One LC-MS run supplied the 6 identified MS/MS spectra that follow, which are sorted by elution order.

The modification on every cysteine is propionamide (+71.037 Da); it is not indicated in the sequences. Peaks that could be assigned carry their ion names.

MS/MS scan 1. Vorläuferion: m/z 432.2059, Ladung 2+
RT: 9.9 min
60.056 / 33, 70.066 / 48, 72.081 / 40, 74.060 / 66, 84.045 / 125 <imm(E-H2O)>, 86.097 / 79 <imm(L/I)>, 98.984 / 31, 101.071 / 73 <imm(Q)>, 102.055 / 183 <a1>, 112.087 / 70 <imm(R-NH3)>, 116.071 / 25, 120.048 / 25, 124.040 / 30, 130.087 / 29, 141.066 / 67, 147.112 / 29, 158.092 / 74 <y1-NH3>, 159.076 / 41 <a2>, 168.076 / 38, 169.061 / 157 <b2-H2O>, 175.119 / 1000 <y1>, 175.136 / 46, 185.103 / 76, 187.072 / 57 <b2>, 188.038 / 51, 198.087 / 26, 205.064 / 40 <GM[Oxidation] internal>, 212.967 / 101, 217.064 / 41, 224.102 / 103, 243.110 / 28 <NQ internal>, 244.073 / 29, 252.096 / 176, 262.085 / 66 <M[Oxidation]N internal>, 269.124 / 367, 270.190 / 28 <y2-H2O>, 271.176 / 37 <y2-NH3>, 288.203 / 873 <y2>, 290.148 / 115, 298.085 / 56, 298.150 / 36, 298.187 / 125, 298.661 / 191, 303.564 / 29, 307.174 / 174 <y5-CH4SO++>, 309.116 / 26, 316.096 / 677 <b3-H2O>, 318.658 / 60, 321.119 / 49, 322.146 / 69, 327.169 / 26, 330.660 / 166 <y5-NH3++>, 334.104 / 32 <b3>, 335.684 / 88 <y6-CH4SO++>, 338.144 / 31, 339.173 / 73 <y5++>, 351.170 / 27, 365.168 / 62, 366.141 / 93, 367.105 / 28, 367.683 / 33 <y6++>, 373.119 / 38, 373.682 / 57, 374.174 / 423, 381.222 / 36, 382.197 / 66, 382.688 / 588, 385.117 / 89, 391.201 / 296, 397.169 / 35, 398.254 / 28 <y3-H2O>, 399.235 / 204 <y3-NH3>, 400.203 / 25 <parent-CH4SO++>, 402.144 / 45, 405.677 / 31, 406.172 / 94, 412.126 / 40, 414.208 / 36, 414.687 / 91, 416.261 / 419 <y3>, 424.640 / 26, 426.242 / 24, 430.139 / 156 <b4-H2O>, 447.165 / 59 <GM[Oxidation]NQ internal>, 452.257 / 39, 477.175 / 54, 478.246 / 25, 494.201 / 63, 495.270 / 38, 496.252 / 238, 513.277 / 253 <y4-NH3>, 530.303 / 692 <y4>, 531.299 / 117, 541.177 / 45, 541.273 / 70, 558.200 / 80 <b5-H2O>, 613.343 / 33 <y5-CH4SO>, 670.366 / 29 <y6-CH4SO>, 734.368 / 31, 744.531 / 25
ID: EGM[Oxidation]NQLR
Assignment confidence: very strong, 99%

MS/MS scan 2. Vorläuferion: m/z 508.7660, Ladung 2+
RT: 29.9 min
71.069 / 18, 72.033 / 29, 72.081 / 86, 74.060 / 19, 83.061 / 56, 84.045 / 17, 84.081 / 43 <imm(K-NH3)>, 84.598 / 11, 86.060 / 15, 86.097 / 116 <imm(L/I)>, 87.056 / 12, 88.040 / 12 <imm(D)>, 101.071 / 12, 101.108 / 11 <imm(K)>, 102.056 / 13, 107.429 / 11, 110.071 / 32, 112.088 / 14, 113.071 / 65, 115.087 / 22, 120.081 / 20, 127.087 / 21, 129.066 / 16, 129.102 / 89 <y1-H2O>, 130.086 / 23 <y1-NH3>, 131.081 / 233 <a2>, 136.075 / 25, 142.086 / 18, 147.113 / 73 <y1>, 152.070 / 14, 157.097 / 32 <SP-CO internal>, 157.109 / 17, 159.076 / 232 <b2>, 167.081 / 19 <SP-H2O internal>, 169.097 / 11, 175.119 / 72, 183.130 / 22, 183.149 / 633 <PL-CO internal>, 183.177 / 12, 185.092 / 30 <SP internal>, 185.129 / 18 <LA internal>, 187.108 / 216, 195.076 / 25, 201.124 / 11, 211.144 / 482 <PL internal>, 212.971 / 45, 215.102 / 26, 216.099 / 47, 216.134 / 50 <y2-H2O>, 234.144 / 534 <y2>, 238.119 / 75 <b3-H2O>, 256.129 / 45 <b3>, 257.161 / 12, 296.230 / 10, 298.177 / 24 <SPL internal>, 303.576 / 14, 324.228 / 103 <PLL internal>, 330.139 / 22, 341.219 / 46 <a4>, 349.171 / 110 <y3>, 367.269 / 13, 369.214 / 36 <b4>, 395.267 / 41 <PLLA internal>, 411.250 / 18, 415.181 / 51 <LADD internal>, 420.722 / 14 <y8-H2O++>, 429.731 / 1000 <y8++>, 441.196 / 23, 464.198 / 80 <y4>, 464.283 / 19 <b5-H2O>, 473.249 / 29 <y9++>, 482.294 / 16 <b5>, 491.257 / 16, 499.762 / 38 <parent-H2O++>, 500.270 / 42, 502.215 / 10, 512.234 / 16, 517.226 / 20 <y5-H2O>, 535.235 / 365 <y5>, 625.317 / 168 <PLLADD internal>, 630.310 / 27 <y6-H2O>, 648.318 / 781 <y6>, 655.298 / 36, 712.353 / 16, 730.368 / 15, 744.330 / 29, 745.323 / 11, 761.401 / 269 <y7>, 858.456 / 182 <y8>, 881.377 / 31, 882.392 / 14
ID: ASPLLADDSK
Assignment confidence: very strong, 99%

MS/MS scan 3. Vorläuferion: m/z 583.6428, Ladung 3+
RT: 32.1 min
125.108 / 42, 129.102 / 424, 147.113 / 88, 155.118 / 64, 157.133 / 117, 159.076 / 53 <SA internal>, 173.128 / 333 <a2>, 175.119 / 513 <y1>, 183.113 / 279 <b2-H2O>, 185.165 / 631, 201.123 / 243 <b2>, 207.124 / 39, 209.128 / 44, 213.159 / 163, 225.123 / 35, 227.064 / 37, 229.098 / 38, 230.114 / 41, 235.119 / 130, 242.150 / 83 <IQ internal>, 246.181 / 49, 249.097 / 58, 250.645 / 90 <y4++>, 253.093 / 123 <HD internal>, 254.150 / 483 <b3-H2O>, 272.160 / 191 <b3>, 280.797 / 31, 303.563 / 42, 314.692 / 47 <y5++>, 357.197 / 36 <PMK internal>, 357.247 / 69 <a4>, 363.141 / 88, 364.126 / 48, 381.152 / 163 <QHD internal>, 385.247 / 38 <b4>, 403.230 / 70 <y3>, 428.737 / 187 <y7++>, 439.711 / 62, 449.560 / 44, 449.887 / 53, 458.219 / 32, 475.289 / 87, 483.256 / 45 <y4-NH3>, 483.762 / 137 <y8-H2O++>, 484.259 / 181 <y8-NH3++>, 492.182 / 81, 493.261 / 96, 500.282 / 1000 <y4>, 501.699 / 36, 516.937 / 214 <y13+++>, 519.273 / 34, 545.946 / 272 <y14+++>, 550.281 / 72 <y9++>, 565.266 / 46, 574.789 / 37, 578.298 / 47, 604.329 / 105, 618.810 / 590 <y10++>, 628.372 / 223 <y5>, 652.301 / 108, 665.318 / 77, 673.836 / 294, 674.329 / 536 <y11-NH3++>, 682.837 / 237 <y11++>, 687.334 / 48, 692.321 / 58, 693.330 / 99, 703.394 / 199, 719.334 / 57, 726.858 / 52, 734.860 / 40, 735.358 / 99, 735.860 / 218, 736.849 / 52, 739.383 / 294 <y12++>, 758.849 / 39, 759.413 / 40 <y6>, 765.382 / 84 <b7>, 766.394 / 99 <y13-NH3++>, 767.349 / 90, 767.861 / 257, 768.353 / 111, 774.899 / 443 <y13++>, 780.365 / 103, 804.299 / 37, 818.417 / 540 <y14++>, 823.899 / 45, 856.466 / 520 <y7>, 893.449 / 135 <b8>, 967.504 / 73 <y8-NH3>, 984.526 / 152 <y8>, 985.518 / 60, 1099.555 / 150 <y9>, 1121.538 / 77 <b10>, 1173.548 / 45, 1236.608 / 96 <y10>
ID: LSAIQHDQPMKPLDR
Assignment confidence: very strong, 99%

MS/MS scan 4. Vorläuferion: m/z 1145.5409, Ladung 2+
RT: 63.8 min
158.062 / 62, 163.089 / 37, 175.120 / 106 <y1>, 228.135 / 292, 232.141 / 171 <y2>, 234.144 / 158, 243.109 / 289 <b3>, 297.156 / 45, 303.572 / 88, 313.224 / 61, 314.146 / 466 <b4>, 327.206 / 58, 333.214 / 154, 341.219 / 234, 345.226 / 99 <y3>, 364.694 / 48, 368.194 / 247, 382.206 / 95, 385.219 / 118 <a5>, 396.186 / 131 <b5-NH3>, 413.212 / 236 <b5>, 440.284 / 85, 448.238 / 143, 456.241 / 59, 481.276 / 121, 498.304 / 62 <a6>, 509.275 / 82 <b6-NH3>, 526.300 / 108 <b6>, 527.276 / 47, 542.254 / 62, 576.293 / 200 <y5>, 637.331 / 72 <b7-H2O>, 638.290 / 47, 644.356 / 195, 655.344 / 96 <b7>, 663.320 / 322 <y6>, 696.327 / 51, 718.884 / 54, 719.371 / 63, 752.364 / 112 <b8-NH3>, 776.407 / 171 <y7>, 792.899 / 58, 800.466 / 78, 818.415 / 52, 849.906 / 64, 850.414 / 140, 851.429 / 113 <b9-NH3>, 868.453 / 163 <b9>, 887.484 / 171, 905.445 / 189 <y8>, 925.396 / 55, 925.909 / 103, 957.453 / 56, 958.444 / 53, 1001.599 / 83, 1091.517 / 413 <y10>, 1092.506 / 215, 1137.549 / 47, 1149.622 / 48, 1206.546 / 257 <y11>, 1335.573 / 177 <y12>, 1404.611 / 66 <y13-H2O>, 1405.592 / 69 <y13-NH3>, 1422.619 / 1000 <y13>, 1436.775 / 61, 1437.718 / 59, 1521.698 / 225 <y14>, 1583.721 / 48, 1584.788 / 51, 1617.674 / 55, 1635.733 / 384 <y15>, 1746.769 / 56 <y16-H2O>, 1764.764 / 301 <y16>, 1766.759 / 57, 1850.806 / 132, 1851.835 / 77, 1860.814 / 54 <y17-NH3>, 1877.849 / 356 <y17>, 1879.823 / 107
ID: GGQAVLENVSEDGEELSGCLGR
Assignment confidence: strong, 90%

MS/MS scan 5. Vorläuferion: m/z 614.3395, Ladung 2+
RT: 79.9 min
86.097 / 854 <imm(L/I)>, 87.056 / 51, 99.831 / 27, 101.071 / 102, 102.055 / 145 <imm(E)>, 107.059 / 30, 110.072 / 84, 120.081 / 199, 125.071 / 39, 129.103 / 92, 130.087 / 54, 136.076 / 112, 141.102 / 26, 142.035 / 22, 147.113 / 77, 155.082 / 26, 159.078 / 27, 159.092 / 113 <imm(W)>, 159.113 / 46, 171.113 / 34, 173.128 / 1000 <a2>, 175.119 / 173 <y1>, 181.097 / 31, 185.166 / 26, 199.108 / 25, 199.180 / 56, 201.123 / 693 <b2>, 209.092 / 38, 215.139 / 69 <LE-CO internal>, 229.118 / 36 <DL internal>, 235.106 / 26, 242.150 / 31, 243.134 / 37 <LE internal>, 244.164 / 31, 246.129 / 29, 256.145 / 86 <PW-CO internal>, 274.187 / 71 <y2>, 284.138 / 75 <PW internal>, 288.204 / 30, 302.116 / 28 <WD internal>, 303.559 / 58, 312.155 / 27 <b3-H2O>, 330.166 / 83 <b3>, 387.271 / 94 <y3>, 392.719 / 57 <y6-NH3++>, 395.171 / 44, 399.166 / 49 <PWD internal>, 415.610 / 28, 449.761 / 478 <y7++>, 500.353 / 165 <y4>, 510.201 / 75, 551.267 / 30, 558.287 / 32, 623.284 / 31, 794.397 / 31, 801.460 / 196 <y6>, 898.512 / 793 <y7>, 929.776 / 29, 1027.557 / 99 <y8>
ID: SLEPWDLLVR
Assignment confidence: very strong, 99%

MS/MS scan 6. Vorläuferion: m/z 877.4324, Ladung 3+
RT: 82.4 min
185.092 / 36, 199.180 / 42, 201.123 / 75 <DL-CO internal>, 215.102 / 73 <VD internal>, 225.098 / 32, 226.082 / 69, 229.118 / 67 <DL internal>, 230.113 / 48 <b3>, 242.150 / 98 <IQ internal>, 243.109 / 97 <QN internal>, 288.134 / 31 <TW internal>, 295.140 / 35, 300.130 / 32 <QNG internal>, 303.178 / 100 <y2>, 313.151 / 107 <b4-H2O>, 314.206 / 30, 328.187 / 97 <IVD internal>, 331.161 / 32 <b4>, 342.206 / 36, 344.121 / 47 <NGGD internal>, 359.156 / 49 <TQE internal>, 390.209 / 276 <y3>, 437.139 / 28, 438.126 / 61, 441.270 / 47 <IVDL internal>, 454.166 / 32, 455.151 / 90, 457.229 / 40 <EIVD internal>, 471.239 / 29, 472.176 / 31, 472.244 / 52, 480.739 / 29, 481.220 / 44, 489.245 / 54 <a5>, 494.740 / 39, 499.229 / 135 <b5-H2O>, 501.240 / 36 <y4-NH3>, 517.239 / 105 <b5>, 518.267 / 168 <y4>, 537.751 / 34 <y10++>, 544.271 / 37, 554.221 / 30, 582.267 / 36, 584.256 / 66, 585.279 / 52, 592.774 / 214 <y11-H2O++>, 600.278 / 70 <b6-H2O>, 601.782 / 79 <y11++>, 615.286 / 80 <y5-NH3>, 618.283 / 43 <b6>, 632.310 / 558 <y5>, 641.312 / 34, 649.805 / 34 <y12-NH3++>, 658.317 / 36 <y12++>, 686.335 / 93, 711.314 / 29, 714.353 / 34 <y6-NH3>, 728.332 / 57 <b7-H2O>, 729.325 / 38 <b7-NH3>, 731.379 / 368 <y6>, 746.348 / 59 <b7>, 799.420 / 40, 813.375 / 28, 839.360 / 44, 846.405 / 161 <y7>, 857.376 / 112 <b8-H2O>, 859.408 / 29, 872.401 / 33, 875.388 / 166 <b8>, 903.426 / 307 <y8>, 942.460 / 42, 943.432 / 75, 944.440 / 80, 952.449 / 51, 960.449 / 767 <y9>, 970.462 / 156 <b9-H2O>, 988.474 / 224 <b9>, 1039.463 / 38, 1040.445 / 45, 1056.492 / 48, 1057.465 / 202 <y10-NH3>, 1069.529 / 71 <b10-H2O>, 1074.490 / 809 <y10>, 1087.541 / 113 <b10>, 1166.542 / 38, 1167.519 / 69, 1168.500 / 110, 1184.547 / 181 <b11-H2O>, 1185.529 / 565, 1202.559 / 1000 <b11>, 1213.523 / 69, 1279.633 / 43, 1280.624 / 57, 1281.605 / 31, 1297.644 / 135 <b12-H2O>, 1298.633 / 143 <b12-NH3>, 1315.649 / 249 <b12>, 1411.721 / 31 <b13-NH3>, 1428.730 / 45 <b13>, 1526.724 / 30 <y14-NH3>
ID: AGTTWTQEIVDLIQNGGDVNQSQR
Assignment confidence: very strong, 99%

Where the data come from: The sample was prepared from Bos taurus. Sample details: strain: German Holstein; material: kidney cortex and medulla; medium: total mixed ration, 15% crude protein. Digestion protease: trypsin. Instrument of acquisition: Q Exactive HF.